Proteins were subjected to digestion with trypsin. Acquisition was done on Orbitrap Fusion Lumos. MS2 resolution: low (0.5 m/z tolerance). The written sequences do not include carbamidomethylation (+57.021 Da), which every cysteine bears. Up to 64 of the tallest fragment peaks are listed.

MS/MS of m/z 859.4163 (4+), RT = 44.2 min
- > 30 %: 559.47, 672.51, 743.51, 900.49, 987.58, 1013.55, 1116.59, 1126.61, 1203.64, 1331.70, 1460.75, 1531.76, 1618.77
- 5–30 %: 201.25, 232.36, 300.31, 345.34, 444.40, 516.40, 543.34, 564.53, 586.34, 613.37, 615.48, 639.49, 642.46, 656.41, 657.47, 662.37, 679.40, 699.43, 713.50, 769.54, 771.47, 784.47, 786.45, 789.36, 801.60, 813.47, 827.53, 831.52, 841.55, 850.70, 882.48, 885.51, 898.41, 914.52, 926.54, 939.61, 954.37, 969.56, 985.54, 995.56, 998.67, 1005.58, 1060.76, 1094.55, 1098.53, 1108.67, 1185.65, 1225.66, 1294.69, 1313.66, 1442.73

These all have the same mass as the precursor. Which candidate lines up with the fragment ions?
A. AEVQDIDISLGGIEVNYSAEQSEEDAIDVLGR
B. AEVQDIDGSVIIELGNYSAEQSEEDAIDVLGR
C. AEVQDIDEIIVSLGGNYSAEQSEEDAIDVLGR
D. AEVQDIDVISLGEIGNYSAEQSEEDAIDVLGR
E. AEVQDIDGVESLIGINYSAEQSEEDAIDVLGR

Option C, AEVQDIDEIIVSLGGNYSAEQSEEDAIDVLGR. Matched b and y ions by option: 18 for A, 18 for B, 23 for C, 19 for D and 18 for E.

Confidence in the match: confident
Fragment matches:
- 232.36: y2 +GR
- 345.34: y3 +L
- 444.40: y4 +V
- 559.47: y5 +D
- 672.51: y6 +I
- 743.51: y7 +A
- 987.58: y9 +ED
- 1116.59: y10 +E
- 1203.64: y11 +S
- 1331.70: y12 +Q
- 1460.75: y13 +E
- 1531.76: y14 +A
- 1618.77: y15 +S
- 1005.58: y19 2+
- 201.25: b2 +AE
- 300.31: b3 +V
- 543.34: b5 +QD
- 656.41: b6 +I
- 771.47: b7 +D
- 900.49: b8 +E
- 1013.55: b9 +I
- 1126.61: b10 +I
- 1225.66: b11 +V
- 613.37: b11 2+
- 713.50: b13 2+ +SL
- 827.53: b16 2+ +GGN
- 841.55: y8-NH3
- 969.56: y9-H2O
- 1185.65: y11-H2O
- 1313.66: y12-H2O
- 1442.73: y13-H2O
- 939.61: y17-H2O 2+
- 995.56: b9-H2O
- 1108.67: b10-H2O
- 1294.69: b12-H2O
- 985.54: a9
- 882.48: b8-H2O or y16-H2O 2+
- 657.47: b6 iso1